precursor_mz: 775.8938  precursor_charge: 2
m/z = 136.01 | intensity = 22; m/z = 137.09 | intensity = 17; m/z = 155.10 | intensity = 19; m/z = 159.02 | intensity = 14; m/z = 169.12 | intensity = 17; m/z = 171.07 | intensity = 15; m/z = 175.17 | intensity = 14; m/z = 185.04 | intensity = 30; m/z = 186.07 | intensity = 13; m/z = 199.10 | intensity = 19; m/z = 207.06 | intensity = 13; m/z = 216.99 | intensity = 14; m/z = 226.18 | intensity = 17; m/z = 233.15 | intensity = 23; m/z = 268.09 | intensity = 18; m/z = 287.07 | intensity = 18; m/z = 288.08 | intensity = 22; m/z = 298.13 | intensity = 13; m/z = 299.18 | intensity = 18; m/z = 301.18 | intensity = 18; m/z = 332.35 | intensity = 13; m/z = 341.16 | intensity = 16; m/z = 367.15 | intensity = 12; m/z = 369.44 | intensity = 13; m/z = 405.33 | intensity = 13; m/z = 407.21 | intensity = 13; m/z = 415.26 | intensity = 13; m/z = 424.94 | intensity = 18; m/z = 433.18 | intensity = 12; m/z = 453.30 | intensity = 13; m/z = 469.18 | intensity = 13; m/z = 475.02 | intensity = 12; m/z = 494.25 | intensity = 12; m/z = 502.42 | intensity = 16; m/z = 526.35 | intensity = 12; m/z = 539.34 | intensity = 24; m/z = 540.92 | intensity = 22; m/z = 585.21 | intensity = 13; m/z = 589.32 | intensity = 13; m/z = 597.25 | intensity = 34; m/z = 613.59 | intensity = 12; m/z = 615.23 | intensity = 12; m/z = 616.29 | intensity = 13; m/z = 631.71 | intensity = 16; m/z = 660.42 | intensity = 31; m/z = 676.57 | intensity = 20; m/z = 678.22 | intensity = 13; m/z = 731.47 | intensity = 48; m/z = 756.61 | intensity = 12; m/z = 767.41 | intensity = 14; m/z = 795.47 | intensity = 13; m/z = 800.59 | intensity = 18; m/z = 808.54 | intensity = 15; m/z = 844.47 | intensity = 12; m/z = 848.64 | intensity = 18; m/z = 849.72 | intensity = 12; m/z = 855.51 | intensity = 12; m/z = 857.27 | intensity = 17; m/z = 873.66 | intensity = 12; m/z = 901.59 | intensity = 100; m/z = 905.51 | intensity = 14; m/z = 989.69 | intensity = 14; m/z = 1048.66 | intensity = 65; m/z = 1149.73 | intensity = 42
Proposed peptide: ANDTTFGLAAGVFTR[Label:13C(6)15N(4)]
Certainty: near certain, 99%
Elemental formula: C62[13C]6H105N15[15N]4O22
Calculated monoisotopic mass: 1549.7764 Da
Precursor mass error: -2.2 ppm
Share of listed intensity explained: 33%
Cleavages seen: 10 of 14
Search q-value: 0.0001
Protein: 4-trimethylaminobutyraldehyde dehydrogenase (ALDH9A1, P49189)
Taxon: Homo sapiens
Measured neutral mass: 1549.773 Da
Stretches of unproven order: A1-D3, G11-V12, F13-T14
Interpreted peaks: 169.12 -> b(2)-NH3 | 185.04 -> y(1) | 301.18 -> b(3) | 415.26 -> y(3)-H2O | 433.18 -> y(3) | 589.32 -> y(5) | 660.42 -> y(6) | 731.47 -> y(7) | 844.47 -> y(8) | 901.59 -> y(9) | 1048.66 -> y(10) | 1149.73 -> y(11)

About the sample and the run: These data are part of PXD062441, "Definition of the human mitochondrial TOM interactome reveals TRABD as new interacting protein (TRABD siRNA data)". Source species: Homo sapiens. Experimental condition: strain: HEK293 Flp-In T-REx; material: whole cell lysate; medium: SILAC DMEM high glucose with 10% dialyzed FBS; time: 72 h after siRNA transfection; silac mix: TRABD siRNA versus non-targeting siRNA. Digested with trypsin. The mass spectrometer used was Orbitrap Ascend, with HCD as the fragmentation method. The fragment scans are low resolution (about ±0.5 m/z).